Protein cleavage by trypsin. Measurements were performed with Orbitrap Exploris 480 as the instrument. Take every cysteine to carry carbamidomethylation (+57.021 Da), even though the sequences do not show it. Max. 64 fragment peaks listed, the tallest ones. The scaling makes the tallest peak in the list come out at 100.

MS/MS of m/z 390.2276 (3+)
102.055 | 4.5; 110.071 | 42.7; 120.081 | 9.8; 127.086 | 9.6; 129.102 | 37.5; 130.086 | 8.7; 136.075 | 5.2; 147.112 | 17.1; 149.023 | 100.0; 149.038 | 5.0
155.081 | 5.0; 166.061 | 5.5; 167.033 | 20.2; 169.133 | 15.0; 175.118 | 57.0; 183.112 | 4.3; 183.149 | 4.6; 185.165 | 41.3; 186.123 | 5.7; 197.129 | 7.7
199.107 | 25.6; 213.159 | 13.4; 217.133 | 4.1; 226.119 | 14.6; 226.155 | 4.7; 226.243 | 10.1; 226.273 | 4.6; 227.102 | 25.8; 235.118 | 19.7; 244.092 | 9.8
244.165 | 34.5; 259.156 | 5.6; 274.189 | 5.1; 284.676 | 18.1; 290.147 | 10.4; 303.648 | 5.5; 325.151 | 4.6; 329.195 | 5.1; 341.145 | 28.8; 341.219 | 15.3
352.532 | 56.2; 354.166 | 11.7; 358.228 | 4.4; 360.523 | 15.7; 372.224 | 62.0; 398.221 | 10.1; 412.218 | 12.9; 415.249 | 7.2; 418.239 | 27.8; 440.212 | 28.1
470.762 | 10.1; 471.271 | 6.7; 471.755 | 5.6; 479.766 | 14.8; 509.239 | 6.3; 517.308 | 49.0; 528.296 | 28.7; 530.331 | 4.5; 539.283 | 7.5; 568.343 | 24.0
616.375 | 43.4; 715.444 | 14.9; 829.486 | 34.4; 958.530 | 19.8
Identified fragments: immonium E 102.06 | y1+ 175.12 | a2+ 183.15 | y4++ 259.16 | y2+ 290.15 | int(PEN) 341.15 | y9+++ 352.53 | y6++ 358.23 | y7++ 415.25 | y3+ 418.24 | int(PENV) 440.21 | y8-H2O++ 470.76 | y8++ 479.77 | y4+ 517.31 | y9++ 528.30 | int(PENVV) 539.28 | y5+ 616.38 | y6+ 715.44 | y7+ 829.49 | y8+ 958.53
Candidate: LPENVVVKDR, probability 0.99
Modified residues: none
Formula: C51H89N15O16
Calculated mass: 1167.6612 Da
Explained intensity: 39%
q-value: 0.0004
Precursor neutral mass: 1167.661 Da
Cleavage: one end was not made by the enzyme
Order not shown by the fragments: none